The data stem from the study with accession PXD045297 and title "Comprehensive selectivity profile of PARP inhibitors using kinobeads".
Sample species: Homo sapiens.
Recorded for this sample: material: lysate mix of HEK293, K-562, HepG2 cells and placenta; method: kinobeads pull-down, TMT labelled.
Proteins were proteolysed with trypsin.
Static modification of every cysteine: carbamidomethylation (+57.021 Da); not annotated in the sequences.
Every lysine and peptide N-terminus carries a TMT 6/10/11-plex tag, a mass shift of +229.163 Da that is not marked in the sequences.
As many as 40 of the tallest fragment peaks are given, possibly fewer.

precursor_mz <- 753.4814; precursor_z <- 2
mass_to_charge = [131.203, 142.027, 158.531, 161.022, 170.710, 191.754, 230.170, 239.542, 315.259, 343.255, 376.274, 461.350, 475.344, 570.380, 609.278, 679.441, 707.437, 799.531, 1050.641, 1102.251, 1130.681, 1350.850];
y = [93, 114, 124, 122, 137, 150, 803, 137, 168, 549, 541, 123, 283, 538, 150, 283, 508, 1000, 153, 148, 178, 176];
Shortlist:
  ILNHPNIVK, 0.99
Monoisotopic mass: 1504.9495 Da; Precursor error: -0.9 ppm; Cleavages seen: 6 of 8; Measured neutral mass: 1504.948 Da; Residues the ladder does not order: P5-I7
Identified fragments: 230.170 intact tag | 315.259 a1 | 343.255 b1 | 376.274 y1 | 475.344 y2 | 570.380 b3 | 679.441 a4 | 707.437 b4 | 799.531 y5 | 1050.641 y7 | 1130.681 b8